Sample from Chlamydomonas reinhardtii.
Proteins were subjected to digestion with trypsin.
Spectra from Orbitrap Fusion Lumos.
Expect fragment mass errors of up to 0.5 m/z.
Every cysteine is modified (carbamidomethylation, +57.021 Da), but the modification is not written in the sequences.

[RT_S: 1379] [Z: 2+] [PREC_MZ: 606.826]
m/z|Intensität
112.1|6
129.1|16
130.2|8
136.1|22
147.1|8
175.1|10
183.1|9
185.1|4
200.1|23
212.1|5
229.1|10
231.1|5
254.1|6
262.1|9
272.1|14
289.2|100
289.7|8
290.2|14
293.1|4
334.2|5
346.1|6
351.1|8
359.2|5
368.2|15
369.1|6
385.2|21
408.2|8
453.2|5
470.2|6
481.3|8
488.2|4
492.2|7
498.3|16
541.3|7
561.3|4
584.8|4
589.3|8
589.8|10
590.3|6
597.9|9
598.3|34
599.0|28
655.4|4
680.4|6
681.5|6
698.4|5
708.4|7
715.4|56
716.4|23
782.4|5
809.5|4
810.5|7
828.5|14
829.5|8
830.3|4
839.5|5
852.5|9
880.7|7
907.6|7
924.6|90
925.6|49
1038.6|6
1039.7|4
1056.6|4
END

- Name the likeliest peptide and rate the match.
  NNRIPLTDNR
Chance of being right: 99%

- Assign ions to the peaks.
  y_1 at 175.1; y_2 at 289.2; y_6 at 715.4; y_7 at 828.5; b_2 at 229.1; b_3 at 385.2; b_4 at 498.3; b_6 at 708.4; b_7 at 809.5; b_8 at 924.6; b_9 at 1038.6; y_2-NH3 at 272.1; y_4-NH3 at 488.2; y_6-NH3 at 698.4; y_7-H2O at 810.5; b_2-NH3 at 212.1; b_3-NH3 at 368.2; b_4-NH3 at 481.3; b_8-NH3 at 907.6; a_4 at 470.2; a_6 at 680.4; precursor-H2O^2+ at 597.9; y_6 13C at 716.4; y_7 13C at 829.5; b_8 13C at 925.6; b_9 13C at 1039.7